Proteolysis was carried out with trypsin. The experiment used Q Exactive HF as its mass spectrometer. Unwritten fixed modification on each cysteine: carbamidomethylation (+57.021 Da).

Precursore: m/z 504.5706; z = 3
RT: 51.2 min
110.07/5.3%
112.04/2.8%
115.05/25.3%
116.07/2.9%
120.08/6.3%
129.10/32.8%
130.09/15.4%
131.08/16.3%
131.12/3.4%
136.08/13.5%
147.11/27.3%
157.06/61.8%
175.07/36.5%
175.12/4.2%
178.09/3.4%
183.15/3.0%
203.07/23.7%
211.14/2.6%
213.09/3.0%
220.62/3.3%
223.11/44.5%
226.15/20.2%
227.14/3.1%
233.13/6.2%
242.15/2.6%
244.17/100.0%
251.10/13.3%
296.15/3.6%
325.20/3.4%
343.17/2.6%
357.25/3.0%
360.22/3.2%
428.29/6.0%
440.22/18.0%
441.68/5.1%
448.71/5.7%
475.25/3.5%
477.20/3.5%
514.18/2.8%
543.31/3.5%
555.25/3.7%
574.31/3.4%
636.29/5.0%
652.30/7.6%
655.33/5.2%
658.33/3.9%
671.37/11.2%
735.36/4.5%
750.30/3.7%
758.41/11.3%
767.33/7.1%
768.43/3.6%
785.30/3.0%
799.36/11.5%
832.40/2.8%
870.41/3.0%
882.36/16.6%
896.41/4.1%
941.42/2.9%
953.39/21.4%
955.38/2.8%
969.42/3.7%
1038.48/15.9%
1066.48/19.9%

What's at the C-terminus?
That is lysine (K).

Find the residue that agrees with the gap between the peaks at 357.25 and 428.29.
A gap of 71.04 fits alanine (A), residue mass 71.04.

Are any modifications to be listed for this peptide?
None to report.

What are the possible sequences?
SDPARDPDDDALPK
Certainty: 0.99

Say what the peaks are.
129.10 is y(1)-H2O | 130.09 is y(1)-NH3 | 147.11 is y(1) | 175.07 is a(2) | 203.07 is b(2) | 226.15 is y(2)-H2O | 227.14 is y(2)-NH3 | 244.17 is y(2) | 325.20 is int. PAR | 343.17 is int. ARD | 357.25 is y(3) | 428.29 is y(4) | 440.22 is int. DPAR | 514.18 is int. PDDDA | 543.31 is y(5) | 652.30 is int. PARDPD | 655.33 is y(12)^2 | 658.33 is y(6) | 870.41 is y(8)

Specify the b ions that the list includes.
b2.

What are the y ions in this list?
y1, y2, y3, y4, y5, y6, y8 and y12.

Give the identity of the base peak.
The peak at m/z 244.17 comes from y(2), that is, the last 2 residues (PK), charge 1+.